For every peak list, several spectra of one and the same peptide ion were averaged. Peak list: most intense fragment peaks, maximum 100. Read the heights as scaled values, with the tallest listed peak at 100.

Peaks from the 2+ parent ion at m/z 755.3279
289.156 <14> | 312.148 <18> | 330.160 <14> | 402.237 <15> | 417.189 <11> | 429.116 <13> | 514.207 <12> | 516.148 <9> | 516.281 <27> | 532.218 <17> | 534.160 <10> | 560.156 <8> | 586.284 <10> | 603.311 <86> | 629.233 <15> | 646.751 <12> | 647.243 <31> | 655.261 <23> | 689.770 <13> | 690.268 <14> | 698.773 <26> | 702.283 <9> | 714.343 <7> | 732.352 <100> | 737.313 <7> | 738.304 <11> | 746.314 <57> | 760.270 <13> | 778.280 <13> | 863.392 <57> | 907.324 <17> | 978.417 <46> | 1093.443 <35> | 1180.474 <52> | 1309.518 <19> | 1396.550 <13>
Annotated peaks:
| m/z | ion |
|---|---|
| 289.156 | y2 |
| 312.148 | b3-H2O |
| 330.160 | b3 |
| 402.237 | y3 |
| 417.189 | b4 |
| 514.207 | b5-H2O |
| 516.281 | y4 |
| 532.218 | b5 |
| 586.284 | y5-NH3 |
| 603.311 | y5 |
| 629.233 | b6-H2O |
| 646.751 | y11-NH3 2+ |
| 647.243 | b6 |
| 655.261 | y11 2+ |
| 689.770 | y12-H2O 2+ |
| 690.268 | y12-NH3 2+ |
| 698.773 | y12 2+ |
| 714.343 | y6-H2O |
| 732.352 | y6 |
| 746.314 | precursor-H2O 2+ |
| 760.270 | b7-H2O |
| 778.280 | b7 |
| 863.392 | y7 |
| 907.324 | b8 |
| 978.417 | y8 |
| 1093.443 | y9 |
| 1180.474 | y10 |
| 1309.518 | y11 |
| 1396.550 | y12 |
Assignment: LSESDDMESNLNR
Posterior probability: 0.99
PTMs: none
Chemical formula: C58H96N18O27S
Share of listed intensity explained: 92%
Order taken from the database: N12-R13

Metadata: Source species: Zea mays. The data were collected using CID fragmentation.